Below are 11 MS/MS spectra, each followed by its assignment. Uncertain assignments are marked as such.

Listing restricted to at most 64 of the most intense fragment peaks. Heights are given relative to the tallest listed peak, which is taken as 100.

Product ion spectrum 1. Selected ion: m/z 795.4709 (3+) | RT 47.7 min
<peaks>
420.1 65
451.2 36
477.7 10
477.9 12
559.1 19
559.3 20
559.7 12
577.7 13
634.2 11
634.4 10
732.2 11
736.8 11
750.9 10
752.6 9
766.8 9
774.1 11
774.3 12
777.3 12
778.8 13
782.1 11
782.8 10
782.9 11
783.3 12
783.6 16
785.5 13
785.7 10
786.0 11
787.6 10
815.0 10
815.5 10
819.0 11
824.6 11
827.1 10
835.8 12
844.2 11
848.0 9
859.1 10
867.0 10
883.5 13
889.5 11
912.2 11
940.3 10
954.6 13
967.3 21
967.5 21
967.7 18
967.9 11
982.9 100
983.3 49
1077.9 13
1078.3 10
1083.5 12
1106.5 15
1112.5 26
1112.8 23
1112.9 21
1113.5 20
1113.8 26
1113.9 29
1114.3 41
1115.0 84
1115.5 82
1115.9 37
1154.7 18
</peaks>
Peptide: (tmtpro)-DPSQSANLLAEAK(tmtpro)K(tmtpro)
Est. probability: 0.99
Modifications: a TMTpro tag on the N-terminus, a TMTpro tag on K13 and a TMTpro tag on K14
Theoretical neutral mass: 2383.3893 Da
Explained intensity: 27%
Annotation:
<peaks>
420.1 65 [b1]
451.2 36 [y1]
477.7 10 [none]
477.9 12 [none]
559.1 19 [none]
559.3 20 [b8²⁺]
559.7 12 [none]
577.7 13 [none]
634.2 11 [none]
634.4 10 [none]
732.2 11 [b4]
736.8 11 [none]
750.9 10 [none]
752.6 9 [none]
766.8 9 [none]
774.1 11 [none]
774.3 12 [none]
777.3 12 [none]
778.8 13 [none]
782.1 11 [none]
782.8 10 [none]
782.9 11 [none]
783.3 12 [none]
783.6 16 [y9²⁺]
785.5 13 [none]
785.7 10 [none]
786.0 11 [none]
787.6 10 [none]
815.0 10 [none]
815.5 10 [none]
819.0 11 [none]
824.6 11 [none]
827.1 10 [y10²⁺]
835.8 12 [none]
844.2 11 [none]
848.0 9 [none]
859.1 10 [none]
867.0 10 [none]
883.5 13 [y2]
889.5 11 [none]
912.2 11 [none]
940.3 10 [none]
954.6 13 [y3]
967.3 21 [none]
967.5 21 [b13²⁺]
967.7 18 [none]
967.9 11 [none]
982.9 100 [y13²⁺]
983.3 49 [none]
1077.9 13 [none]
1078.3 10 [none]
1083.5 12 [y4]
1106.5 15 [none]
1112.5 26 [none]
1112.8 23 [none]
1112.9 21 [none]
1113.5 20 [none]
1113.8 26 [none]
1113.9 29 [none]
1114.3 41 [none]
1115.0 84 [none]
1115.5 82 [none]
1115.9 37 [none]
1154.7 18 [y5]
</peaks>

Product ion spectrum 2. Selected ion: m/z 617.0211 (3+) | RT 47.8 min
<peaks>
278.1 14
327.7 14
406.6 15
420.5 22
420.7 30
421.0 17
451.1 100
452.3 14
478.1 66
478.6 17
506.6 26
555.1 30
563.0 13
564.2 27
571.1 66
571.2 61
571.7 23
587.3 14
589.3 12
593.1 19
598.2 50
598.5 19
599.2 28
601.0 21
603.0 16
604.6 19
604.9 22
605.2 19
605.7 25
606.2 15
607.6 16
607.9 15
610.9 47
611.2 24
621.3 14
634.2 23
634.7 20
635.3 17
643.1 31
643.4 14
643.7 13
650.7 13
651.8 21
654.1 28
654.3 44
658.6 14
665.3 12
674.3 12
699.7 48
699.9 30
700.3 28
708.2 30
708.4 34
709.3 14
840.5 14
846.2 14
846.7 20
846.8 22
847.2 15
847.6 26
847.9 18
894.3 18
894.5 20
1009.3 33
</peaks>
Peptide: (tmtpro)-IHVWN(deam)GESGIK(tmtpro)
Est. probability: 0.98
Modifications: a TMTpro tag on the N-terminus, deamidation on N5 and a TMTpro tag on K11
Theoretical neutral mass: 1848.0391 Da
Explained intensity: 45%
Annotation:
<peaks>
278.1 14 [b2²⁺]
327.7 14 [b3²⁺]
406.6 15 [none]
420.5 22 [none]
420.7 30 [b4²⁺]
421.0 17 [none]
451.1 100 [y1]
452.3 14 [y1 isotope]
478.1 66 [b5²⁺]
478.6 17 [none]
506.6 26 [b6²⁺]
555.1 30 [b2]
563.0 13 [none]
564.2 27 [y2]
571.1 66 [b7²⁺]
571.2 61 [none]
571.7 23 [none]
587.3 14 [none]
589.3 12 [none]
593.1 19 [none]
598.2 50 [y8²⁺]
598.5 19 [none]
599.2 28 [none]
601.0 21 [none]
603.0 16 [none]
604.6 19 [none]
604.9 22 [none]
605.2 19 [none]
605.7 25 [none]
606.2 15 [none]
607.6 16 [none]
607.9 15 [none]
610.9 47 [prec-H2O³⁺]
611.2 24 [none]
621.3 14 [y3]
634.2 23 [none]
634.7 20 [none]
635.3 17 [none]
643.1 31 [b9²⁺]
643.4 14 [none]
643.7 13 [none]
650.7 13 [none]
651.8 21 [none]
654.1 28 [none]
654.3 44 [b3]
658.6 14 [none]
665.3 12 [none]
674.3 12 [none]
699.7 48 [b10²⁺]
699.9 30 [none]
700.3 28 [none]
708.2 30 [none]
708.4 34 [y4]
709.3 14 [y4 isotope]
840.5 14 [none]
846.2 14 [none]
846.7 20 [none]
846.8 22 [none]
847.2 15 [none]
847.6 26 [none]
847.9 18 [none]
894.3 18 [y6]
894.5 20 [none]
1009.3 33 [y7]
</peaks>

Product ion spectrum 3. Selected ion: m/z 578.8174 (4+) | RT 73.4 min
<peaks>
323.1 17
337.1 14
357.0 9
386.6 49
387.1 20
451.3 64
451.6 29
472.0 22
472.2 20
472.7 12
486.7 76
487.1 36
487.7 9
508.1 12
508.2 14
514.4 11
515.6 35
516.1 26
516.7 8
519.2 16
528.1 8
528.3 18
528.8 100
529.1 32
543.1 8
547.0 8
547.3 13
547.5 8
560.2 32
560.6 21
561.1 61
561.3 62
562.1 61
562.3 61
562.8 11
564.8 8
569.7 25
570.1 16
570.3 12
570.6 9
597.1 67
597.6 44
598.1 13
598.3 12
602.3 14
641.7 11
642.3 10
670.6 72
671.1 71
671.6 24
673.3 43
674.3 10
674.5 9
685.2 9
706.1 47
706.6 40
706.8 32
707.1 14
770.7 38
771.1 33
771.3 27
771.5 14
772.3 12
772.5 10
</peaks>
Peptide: (tmtpro)-LLAAVEAFYSPPS(-h2o)HDRPR
Est. probability: 0.45
Other candidates: (tmtpro)-LLAAVEAFYSPPSHD(-h2o)RPR (confidence 0.35); (tmtpro)-LLAAVEAFYS(-h2o)PPSHDRPR (confidence 0.05); other (confidence 0.15)
The site of the modification is ambiguous.
Annotation for the first candidate:
<peaks>
323.1 17 [none]
337.1 14 [none]
357.0 9 [none]
386.6 49 [none]
387.1 20 [none]
451.3 64 [none]
451.6 29 [none]
472.0 22 [none]
472.2 20 [none]
472.7 12 [none]
486.7 76 [none]
487.1 36 [none]
487.7 9 [none]
508.1 12 [none]
508.2 14 [none]
514.4 11 [none]
515.6 35 [y9²⁺]
516.1 26 [none]
516.7 8 [none]
519.2 16 [none]
528.1 8 [none]
528.3 18 [none]
528.8 100 [none]
529.1 32 [none]
543.1 8 [y4]
547.0 8 [none]
547.3 13 [none]
547.5 8 [none]
560.2 32 [none]
560.6 21 [none]
561.1 61 [none]
561.3 62 [none]
562.1 61 [none]
562.3 61 [none]
562.8 11 [none]
564.8 8 [none]
569.7 25 [none]
570.1 16 [none]
570.3 12 [none]
570.6 9 [none]
597.1 67 [y10²⁺]
597.6 44 [none]
598.1 13 [none]
598.3 12 [none]
602.3 14 [none]
641.7 11 [none]
642.3 10 [none]
670.6 72 [none]
671.1 71 [y11²⁺]
671.6 24 [none]
673.3 43 [b4]
674.3 10 [b4 isotope]
674.5 9 [none]
685.2 9 [none]
706.1 47 [none]
706.6 40 [y12²⁺]
706.8 32 [none]
707.1 14 [none]
770.7 38 [y13²⁺]
771.1 33 [none]
771.3 27 [none]
771.5 14 [none]
772.3 12 [none]
772.5 10 [none]
</peaks>

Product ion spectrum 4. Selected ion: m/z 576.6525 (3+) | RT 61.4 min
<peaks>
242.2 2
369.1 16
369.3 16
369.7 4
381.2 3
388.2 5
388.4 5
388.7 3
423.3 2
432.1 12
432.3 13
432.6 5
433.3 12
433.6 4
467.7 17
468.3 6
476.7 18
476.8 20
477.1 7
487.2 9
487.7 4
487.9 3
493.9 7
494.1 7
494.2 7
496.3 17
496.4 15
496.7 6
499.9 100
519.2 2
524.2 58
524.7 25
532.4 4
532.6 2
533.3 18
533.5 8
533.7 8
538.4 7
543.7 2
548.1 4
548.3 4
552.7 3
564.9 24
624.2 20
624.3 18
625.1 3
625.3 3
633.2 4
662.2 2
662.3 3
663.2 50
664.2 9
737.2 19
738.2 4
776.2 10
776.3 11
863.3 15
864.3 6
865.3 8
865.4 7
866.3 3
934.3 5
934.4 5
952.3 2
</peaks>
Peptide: (tmtpro)-Q(deam)RFGASLGSLSSGR
Est. probability: 0.85
Other candidates: (tmtpro)-QR(cit)FGASLGSLSSGR (confidence 0.05)
The site of the modification is ambiguous.
Modifications: a TMTpro tag on the N-terminus and deamidation on Q1
Theoretical neutral mass: 1726.9287 Da
Explained intensity: 40%
Annotation for the first candidate:
<peaks>
242.2 2 [none]
369.1 16 [b3²⁺]
369.3 16 [none]
369.7 4 [none]
381.2 3 [none]
388.2 5 [none]
388.4 5 [none]
388.7 3 [none]
423.3 2 [none]
432.1 12 [y9²⁺ or y13³⁺]
432.3 13 [none]
432.6 5 [none]
433.3 12 [none]
433.6 4 [none]
467.7 17 [y10²⁺]
468.3 6 [none]
476.7 18 [none]
476.8 20 [b6²⁺]
477.1 7 [none]
487.2 9 [y11-H2O²⁺]
487.7 4 [none]
487.9 3 [none]
493.9 7 [none]
494.1 7 [none]
494.2 7 [none]
496.3 17 [y11²⁺]
496.4 15 [none]
496.7 6 [none]
499.9 100 [none]
519.2 2 [y5]
524.2 58 [b7-H2O²⁺]
524.7 25 [none]
532.4 4 [none]
532.6 2 [none]
533.3 18 [b7²⁺]
533.5 8 [none]
533.7 8 [none]
538.4 7 [none]
543.7 2 [none]
548.1 4 [none]
548.3 4 [none]
552.7 3 [none]
564.9 24 [none]
624.2 20 [none]
624.3 18 [none]
625.1 3 [none]
625.3 3 [none]
633.2 4 [none]
662.2 2 [none]
662.3 3 [none]
663.2 50 [y7]
664.2 9 [y7 isotope]
737.2 19 [b3]
738.2 4 [b3 isotope]
776.2 10 [y8 or b4-H2O]
776.3 11 [none]
863.3 15 [y9]
864.3 6 [y9 isotope]
865.3 8 [b5]
865.4 7 [none]
866.3 3 [none]
934.3 5 [none]
934.4 5 [none]
952.3 2 [b6]
</peaks>

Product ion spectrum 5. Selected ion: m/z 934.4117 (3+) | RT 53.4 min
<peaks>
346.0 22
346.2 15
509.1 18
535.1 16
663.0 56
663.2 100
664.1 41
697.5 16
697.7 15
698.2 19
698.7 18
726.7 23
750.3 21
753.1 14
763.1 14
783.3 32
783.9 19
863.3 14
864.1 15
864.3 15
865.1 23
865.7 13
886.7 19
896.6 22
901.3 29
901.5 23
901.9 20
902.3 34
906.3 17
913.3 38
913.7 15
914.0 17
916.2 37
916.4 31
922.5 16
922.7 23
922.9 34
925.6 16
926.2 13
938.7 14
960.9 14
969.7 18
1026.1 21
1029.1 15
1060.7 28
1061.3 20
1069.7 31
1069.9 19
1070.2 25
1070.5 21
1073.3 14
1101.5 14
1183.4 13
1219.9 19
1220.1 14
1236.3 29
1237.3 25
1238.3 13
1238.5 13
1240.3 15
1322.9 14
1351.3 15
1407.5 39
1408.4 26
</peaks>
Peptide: (tmtpro)-GFGDGYN(deam)GYGGGPGGGN(deam)FGGSPGYGGGR
Est. probability: 0.85
Other candidates: other (confidence 0.15)
Modifications: a TMTpro tag on the N-terminus, deamidation on N7 and deamidation on N17
Theoretical neutral mass: 2800.2074 Da
Explained intensity: 38%
Annotation:
<peaks>
346.0 22 [y4]
346.2 15 [none]
509.1 18 [y5 or b2]
535.1 16 [none]
663.0 56 [none]
663.2 100 [y7]
664.1 41 [y7 isotope]
697.5 16 [none]
697.7 15 [none]
698.2 19 [y16²⁺]
698.7 18 [none]
726.7 23 [y17²⁺]
750.3 21 [y8]
753.1 14 [none]
763.1 14 [none]
783.3 32 [y19²⁺]
783.9 19 [none]
863.3 14 [none]
864.1 15 [none]
864.3 15 [y10]
865.1 23 [none]
865.7 13 [none]
886.7 19 [none]
896.6 22 [none]
901.3 29 [b6]
901.5 23 [none]
901.9 20 [none]
902.3 34 [none]
906.3 17 [none]
913.3 38 [none]
913.7 15 [none]
914.0 17 [none]
916.2 37 [none]
916.4 31 [none]
922.5 16 [none]
922.7 23 [none]
922.9 34 [none]
925.6 16 [none]
926.2 13 [none]
938.7 14 [none]
960.9 14 [none]
969.7 18 [none]
1026.1 21 [none]
1029.1 15 [none]
1060.7 28 [y24²⁺ or b21-H2O²⁺]
1061.3 20 [none]
1069.7 31 [b21²⁺]
1069.9 19 [none]
1070.2 25 [none]
1070.5 21 [none]
1073.3 14 [b8]
1101.5 14 [none]
1183.4 13 [y13]
1219.9 19 [none]
1220.1 14 [none]
1236.3 29 [b9]
1237.3 25 [b9 isotope]
1238.3 13 [none]
1238.5 13 [none]
1240.3 15 [y14]
1322.9 14 [none]
1351.3 15 [none]
1407.5 39 [b12]
1408.4 26 [b12 isotope]
</peaks>

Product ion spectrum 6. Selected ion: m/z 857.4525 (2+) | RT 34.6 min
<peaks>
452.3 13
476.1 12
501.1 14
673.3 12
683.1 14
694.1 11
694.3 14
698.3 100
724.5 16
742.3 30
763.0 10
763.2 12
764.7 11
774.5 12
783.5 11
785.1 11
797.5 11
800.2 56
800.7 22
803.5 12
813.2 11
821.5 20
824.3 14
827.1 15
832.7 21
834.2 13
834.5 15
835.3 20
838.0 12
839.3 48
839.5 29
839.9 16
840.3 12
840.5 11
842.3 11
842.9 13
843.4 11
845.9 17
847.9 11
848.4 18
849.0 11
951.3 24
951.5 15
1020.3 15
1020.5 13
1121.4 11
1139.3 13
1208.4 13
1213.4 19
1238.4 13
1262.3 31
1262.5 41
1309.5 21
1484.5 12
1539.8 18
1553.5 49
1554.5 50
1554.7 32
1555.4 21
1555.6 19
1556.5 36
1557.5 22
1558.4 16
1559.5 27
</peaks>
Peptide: (tmtpro)-FK(glut)QESTVATER
Est. probability: 0.40
Other candidates: other (confidence 0.60)
Annotation:
<peaks>
452.3 13 [b1]
476.1 12 [y4]
501.1 14 [none]
673.3 12 [none]
683.1 14 [none]
694.1 11 [none]
694.3 14 [b2]
698.3 100 [none]
724.5 16 [none]
742.3 30 [none]
763.0 10 [none]
763.2 12 [y7]
764.7 11 [none]
774.5 12 [none]
783.5 11 [none]
785.1 11 [none]
797.5 11 [none]
800.2 56 [none]
800.7 22 [none]
803.5 12 [none]
813.2 11 [none]
821.5 20 [none]
824.3 14 [none]
827.1 15 [none]
832.7 21 [none]
834.2 13 [none]
834.5 15 [none]
835.3 20 [none]
838.0 12 [none]
839.3 48 [none]
839.5 29 [none]
839.9 16 [none]
840.3 12 [none]
840.5 11 [none]
842.3 11 [none]
842.9 13 [none]
843.4 11 [none]
845.9 17 [none]
847.9 11 [none]
848.4 18 [prec-H2O²⁺]
849.0 11 [none]
951.3 24 [b4]
951.5 15 [none]
1020.3 15 [y9]
1020.5 13 [none]
1121.4 11 [b6-H2O]
1139.3 13 [b6]
1208.4 13 [none]
1213.4 19 [none]
1238.4 13 [b7]
1262.3 31 [none]
1262.5 41 [y10]
1309.5 21 [b8]
1484.5 12 [none]
1539.8 18 [b10]
1553.5 49 [none]
1554.5 50 [none]
1554.7 32 [none]
1555.4 21 [none]
1555.6 19 [none]
1556.5 36 [none]
1557.5 22 [none]
1558.4 16 [none]
1559.5 27 [none]
</peaks>

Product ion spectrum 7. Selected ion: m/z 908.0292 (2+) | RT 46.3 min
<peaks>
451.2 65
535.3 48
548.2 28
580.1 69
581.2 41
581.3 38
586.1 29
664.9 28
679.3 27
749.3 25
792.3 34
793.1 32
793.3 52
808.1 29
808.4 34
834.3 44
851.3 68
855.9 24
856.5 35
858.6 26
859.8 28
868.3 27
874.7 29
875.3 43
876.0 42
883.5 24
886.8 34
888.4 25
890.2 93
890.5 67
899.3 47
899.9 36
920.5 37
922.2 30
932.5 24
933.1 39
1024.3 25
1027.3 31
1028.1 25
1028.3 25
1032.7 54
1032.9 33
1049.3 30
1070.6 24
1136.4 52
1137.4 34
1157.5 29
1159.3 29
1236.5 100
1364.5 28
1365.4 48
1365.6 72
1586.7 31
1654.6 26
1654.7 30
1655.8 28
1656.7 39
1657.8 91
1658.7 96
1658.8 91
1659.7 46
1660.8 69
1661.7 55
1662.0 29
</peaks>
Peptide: (tmtpro)-GYK(glut)QQLVEK(tmtpro)
Est. probability: 0.30
Other candidates: other (confidence 0.70)
Annotation:
<peaks>
451.2 65 [y1]
535.3 48 [none]
548.2 28 [none]
580.1 69 [y2]
581.2 41 [none]
581.3 38 [none]
586.1 29 [none]
664.9 28 [none]
679.3 27 [y3]
749.3 25 [b3-H2O]
792.3 34 [y4]
793.1 32 [none]
793.3 52 [none]
808.1 29 [none]
808.4 34 [none]
834.3 44 [none]
851.3 68 [none]
855.9 24 [none]
856.5 35 [none]
858.6 26 [none]
859.8 28 [none]
868.3 27 [none]
874.7 29 [none]
875.3 43 [none]
876.0 42 [none]
883.5 24 [none]
886.8 34 [none]
888.4 25 [none]
890.2 93 [none]
890.5 67 [none]
899.3 47 [prec-H2O²⁺]
899.9 36 [none]
920.5 37 [y5]
922.2 30 [none]
932.5 24 [none]
933.1 39 [none]
1024.3 25 [none]
1027.3 31 [none]
1028.1 25 [none]
1028.3 25 [none]
1032.7 54 [none]
1032.9 33 [none]
1049.3 30 [none]
1070.6 24 [none]
1136.4 52 [b6]
1137.4 34 [b6 isotope]
1157.5 29 [none]
1159.3 29 [none]
1236.5 100 [none]
1364.5 28 [b8]
1365.4 48 [none]
1365.6 72 [none]
1586.7 31 [none]
1654.6 26 [none]
1654.7 30 [none]
1655.8 28 [none]
1656.7 39 [none]
1657.8 91 [none]
1658.7 96 [none]
1658.8 91 [none]
1659.7 46 [none]
1660.8 69 [none]
1661.7 55 [none]
1662.0 29 [none]
</peaks>

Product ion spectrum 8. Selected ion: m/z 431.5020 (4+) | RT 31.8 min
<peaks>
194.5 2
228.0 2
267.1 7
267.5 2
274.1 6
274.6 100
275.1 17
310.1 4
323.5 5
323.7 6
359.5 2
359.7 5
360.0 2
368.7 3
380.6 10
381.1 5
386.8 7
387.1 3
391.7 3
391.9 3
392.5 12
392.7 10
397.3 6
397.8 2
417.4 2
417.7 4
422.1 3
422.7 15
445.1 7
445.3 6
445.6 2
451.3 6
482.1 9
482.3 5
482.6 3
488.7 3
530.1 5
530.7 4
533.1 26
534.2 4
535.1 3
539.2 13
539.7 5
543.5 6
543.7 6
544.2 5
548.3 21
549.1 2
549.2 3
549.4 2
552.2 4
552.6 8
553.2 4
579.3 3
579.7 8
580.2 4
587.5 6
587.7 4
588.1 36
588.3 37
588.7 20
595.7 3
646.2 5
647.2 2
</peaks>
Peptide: (tmtpro)-K(succ)LNESQAPK(tmtpro)
Est. probability: 0.90
Modifications: a TMTpro tag on the N-terminus, succinylation on K1 and a TMTpro tag on K9
Theoretical neutral mass: 1721.9809 Da
Explained intensity: 44%
Annotation:
<peaks>
194.5 2 [none]
228.0 2 [none]
267.1 7 [none]
267.5 2 [none]
274.1 6 [none]
274.6 100 [y2²⁺]
275.1 17 [none]
310.1 4 [none]
323.5 5 [none]
323.7 6 [none]
359.5 2 [none]
359.7 5 [none]
360.0 2 [none]
368.7 3 [none]
380.6 10 [b3²⁺]
381.1 5 [none]
386.8 7 [none]
387.1 3 [none]
391.7 3 [none]
391.9 3 [none]
392.5 12 [none]
392.7 10 [none]
397.3 6 [none]
397.8 2 [none]
417.4 2 [none]
417.7 4 [none]
422.1 3 [none]
422.7 15 [none]
445.1 7 [none]
445.3 6 [none]
445.6 2 [none]
451.3 6 [y1]
482.1 9 [y6²⁺]
482.3 5 [none]
482.6 3 [none]
488.7 3 [none]
530.1 5 [none]
530.7 4 [none]
533.1 26 [b1]
534.2 4 [b1 isotope]
535.1 3 [none]
539.2 13 [y7²⁺]
539.7 5 [none]
543.5 6 [none]
543.7 6 [none]
544.2 5 [none]
548.3 21 [y2]
549.1 2 [y2 isotope]
549.2 3 [none]
549.4 2 [none]
552.2 4 [none]
552.6 8 [none]
553.2 4 [none]
579.3 3 [none]
579.7 8 [b7-H2O²⁺ or b7-NH3²⁺]
580.2 4 [none]
587.5 6 [none]
587.7 4 [none]
588.1 36 [none]
588.3 37 [b7²⁺]
588.7 20 [none]
595.7 3 [none]
646.2 5 [none]
647.2 2 [none]
</peaks>

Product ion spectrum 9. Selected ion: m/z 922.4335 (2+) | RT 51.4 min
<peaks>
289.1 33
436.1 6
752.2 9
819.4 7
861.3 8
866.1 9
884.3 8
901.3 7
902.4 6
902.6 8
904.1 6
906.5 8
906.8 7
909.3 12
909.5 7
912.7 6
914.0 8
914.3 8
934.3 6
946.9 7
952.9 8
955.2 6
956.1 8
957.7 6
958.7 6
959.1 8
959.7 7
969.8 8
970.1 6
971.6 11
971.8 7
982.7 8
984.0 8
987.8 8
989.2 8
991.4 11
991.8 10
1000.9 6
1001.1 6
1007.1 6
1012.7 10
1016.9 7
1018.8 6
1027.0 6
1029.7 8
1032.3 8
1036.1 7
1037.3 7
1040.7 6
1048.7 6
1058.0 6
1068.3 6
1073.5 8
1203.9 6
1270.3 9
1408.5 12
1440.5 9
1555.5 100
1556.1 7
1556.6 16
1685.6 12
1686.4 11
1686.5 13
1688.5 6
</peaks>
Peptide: no reliable match

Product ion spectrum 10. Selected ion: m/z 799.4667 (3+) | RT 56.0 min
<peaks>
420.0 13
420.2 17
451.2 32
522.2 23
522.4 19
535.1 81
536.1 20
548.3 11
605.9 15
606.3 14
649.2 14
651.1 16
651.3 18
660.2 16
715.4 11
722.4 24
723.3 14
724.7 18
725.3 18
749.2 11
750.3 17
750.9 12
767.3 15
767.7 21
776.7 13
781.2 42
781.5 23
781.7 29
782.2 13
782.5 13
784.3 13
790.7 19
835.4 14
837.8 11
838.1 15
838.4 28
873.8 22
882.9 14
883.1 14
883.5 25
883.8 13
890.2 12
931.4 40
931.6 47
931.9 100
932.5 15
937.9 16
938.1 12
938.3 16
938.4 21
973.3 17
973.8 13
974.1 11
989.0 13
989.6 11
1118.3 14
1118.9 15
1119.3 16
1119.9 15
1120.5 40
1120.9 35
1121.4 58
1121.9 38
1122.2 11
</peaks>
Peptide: (tmtpro)-DDPS(-h2o)VSK(tmtpro)EILAEAK(tmtpro)
Est. probability: 0.45
Other candidates: (tmtpro)-DDPSVS(-h2o)K(tmtpro)EILAEAK(tmtpro) (confidence 0.35); (tmtpro)-DDPSVSK(tmtpro)E(-h2o)ILAEAK(tmtpro) (confidence 0.05)
The site of the modification is ambiguous.
Annotation for the first candidate:
<peaks>
420.0 13 [none]
420.2 17 [b1]
451.2 32 [y1]
522.2 23 [y2]
522.4 19 [none]
535.1 81 [b2]
536.1 20 [b2 isotope]
548.3 11 [none]
605.9 15 [none]
606.3 14 [none]
649.2 14 [none]
651.1 16 [none]
651.3 18 [y3]
660.2 16 [none]
715.4 11 [none]
722.4 24 [y4]
723.3 14 [y4 isotope]
724.7 18 [none]
725.3 18 [none]
749.2 11 [none]
750.3 17 [none]
750.9 12 [none]
767.3 15 [none]
767.7 21 [none]
776.7 13 [none]
781.2 42 [b9²⁺]
781.5 23 [none]
781.7 29 [none]
782.2 13 [none]
782.5 13 [none]
784.3 13 [none]
790.7 19 [none]
835.4 14 [y5]
837.8 11 [none]
838.1 15 [b10²⁺]
838.4 28 [none]
873.8 22 [none]
882.9 14 [none]
883.1 14 [y11²⁺]
883.5 25 [none]
883.8 13 [none]
890.2 12 [none]
931.4 40 [none]
931.6 47 [none]
931.9 100 [y12²⁺]
932.5 15 [none]
937.9 16 [none]
938.1 12 [none]
938.3 16 [b12²⁺]
938.4 21 [none]
973.3 17 [none]
973.8 13 [b13²⁺]
974.1 11 [none]
989.0 13 [y13²⁺]
989.6 11 [none]
1118.3 14 [none]
1118.9 15 [none]
1119.3 16 [none]
1119.9 15 [none]
1120.5 40 [none]
1120.9 35 [none]
1121.4 58 [none]
1121.9 38 [none]
1122.2 11 [none]
</peaks>

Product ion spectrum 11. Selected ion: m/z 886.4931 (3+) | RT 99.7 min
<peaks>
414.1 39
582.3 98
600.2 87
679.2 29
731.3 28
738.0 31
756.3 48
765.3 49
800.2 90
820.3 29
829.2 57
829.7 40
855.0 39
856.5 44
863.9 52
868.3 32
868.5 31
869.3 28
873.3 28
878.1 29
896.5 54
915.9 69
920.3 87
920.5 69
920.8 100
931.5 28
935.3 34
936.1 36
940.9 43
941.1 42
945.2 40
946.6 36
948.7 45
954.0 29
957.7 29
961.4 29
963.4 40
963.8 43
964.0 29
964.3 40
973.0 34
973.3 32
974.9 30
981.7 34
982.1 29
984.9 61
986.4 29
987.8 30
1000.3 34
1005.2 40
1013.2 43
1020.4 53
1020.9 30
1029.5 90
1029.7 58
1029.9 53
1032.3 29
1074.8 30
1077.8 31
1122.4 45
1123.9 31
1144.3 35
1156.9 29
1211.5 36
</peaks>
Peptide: (tmtpro)-DLS(-h2o)AAGIGLLAAATQSLSMPASLGR
Est. probability: 0.10
Other candidates: (tmtpro)-DLSAAGIGLLAAATQS(-h2o)LSMPASLGR (confidence 0.10); (tmtpro)-DLSAAGIGLLAAATQSLS(-h2o)MPASLGR (confidence 0.10); other (confidence 0.70)
The site of the modification is ambiguous.
Annotation for the first candidate:
<peaks>
414.1 39 [none]
582.3 98 [none]
600.2 87 [y6]
679.2 29 [none]
731.3 28 [y7]
738.0 31 [none]
756.3 48 [b14²⁺]
765.3 49 [none]
800.2 90 [none]
820.3 29 [b15²⁺]
829.2 57 [none]
829.7 40 [none]
855.0 39 [none]
856.5 44 [none]
863.9 52 [b16²⁺]
868.3 32 [none]
868.5 31 [none]
869.3 28 [none]
873.3 28 [none]
878.1 29 [none]
896.5 54 [none]
915.9 69 [none]
920.3 87 [none]
920.5 69 [none]
920.8 100 [b17²⁺]
931.5 28 [y9]
935.3 34 [none]
936.1 36 [none]
940.9 43 [none]
941.1 42 [none]
945.2 40 [none]
946.6 36 [none]
948.7 45 [none]
954.0 29 [none]
957.7 29 [y20²⁺]
961.4 29 [none]
963.4 40 [none]
963.8 43 [none]
964.0 29 [b18²⁺]
964.3 40 [none]
973.0 34 [none]
973.3 32 [none]
974.9 30 [none]
981.7 34 [none]
982.1 29 [none]
984.9 61 [none]
986.4 29 [none]
987.8 30 [none]
1000.3 34 [none]
1005.2 40 [none]
1013.2 43 [none]
1020.4 53 [none]
1020.9 30 [none]
1029.5 90 [b19²⁺]
1029.7 58 [none]
1029.9 53 [none]
1032.3 29 [none]
1074.8 30 [none]
1077.8 31 [none]
1122.4 45 [none]
1123.9 31 [none]
1144.3 35 [none]
1156.9 29 [b22²⁺]
1211.5 36 [none]
</peaks>

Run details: The sample derives from Homo sapiens. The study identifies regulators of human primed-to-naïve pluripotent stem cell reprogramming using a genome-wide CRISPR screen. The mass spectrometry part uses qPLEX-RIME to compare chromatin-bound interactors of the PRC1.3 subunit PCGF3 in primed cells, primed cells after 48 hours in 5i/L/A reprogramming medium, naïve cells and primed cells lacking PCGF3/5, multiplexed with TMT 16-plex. Dual cross-linking (DSG, formaldehyde), feeder depletion, nuclear chromatin sonication, anti-PCGF3+5 immunoprecipitation, on-bead trypsin digestion, TMT 16-plex labelling (qPLEX-RIME), Orbitrap Fusion Lumos LC-MS/MS; processed in Proteome Discoverer. Sample conditions: material: pluripotent stem cell chromatin; extract: anti-PCGF3+5 chromatin immunoprecipitation (RIME). Proteins were proteolysed with trypsin. Fragment spectra were generated by CID and measured on Orbitrap Fusion Lumos. Fragment masses are of low resolution, good to about 0.5 m/z.